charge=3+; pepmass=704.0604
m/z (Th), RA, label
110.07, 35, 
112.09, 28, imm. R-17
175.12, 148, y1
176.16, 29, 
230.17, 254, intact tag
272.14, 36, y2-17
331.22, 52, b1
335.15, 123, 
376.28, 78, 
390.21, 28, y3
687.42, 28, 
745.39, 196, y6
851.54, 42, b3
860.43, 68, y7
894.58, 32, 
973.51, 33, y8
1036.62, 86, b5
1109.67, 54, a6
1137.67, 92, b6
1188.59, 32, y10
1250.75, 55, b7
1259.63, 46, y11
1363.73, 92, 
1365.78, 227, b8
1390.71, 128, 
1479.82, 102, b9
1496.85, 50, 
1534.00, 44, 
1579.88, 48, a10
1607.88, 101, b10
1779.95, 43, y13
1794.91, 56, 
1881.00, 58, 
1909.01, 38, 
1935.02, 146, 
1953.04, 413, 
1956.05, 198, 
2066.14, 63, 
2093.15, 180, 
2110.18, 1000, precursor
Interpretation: [TMT6plex]-TYK[TMT6plex]ANTLDNQLTNR (99%)
Modifications: a TMT 6/10/11-plex tag on the N-terminus and a TMT 6/10/11-plex tag on K3
Formula: C85[13C]8H154N24[15N]2O29
Precursor error: +0.5 ppm
Explained intensity: 61%
Residues the ladder does not order: Y2-K3, T12-N13

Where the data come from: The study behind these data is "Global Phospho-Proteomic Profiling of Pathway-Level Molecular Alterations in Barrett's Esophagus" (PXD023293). In terms of species, the sample is from Homo sapiens. Peptides were produced with trypsin as the protease. Acquisition instrument: Q Exactive HF-X. Charge deconvolution was applied to those fragments whose charge was readable.